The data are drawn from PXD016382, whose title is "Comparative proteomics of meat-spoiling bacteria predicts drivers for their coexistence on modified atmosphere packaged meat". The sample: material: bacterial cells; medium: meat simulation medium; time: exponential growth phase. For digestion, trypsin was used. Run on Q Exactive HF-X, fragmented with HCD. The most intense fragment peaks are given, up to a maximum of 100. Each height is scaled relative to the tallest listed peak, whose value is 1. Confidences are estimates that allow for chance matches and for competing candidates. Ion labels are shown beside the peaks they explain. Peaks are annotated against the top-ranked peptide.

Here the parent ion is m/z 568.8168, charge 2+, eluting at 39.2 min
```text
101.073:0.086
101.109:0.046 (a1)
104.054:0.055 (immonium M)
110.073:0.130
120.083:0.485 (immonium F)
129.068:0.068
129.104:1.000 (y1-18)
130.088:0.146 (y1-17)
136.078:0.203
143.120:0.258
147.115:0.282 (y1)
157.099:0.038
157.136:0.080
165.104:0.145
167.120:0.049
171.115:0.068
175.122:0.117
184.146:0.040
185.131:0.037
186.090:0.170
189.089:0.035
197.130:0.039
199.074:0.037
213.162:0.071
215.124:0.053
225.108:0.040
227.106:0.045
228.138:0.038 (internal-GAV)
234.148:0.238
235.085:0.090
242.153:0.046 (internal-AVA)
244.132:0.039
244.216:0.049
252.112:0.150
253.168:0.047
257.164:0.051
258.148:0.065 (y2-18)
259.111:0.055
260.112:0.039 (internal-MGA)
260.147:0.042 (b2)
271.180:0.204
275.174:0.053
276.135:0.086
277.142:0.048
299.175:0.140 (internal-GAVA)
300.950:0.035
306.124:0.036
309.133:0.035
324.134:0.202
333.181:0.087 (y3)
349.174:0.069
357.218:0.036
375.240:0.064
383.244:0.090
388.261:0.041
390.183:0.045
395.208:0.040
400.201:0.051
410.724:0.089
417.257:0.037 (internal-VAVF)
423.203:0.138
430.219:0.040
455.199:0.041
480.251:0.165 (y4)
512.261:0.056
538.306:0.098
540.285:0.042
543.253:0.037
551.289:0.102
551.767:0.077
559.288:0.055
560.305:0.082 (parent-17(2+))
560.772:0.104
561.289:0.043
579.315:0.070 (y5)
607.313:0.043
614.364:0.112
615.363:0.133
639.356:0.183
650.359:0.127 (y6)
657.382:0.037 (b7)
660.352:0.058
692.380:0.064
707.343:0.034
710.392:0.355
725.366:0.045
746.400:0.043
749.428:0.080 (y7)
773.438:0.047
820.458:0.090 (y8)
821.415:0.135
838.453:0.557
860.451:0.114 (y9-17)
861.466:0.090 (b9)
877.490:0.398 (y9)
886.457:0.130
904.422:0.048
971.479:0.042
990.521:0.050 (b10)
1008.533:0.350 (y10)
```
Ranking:
1. KMGAVAVFGEK: 99%
Modifications: none
Formula: C51H85N13O14S
Calculated mass: 1135.6060 Da
Mass error: +11.5 ppm
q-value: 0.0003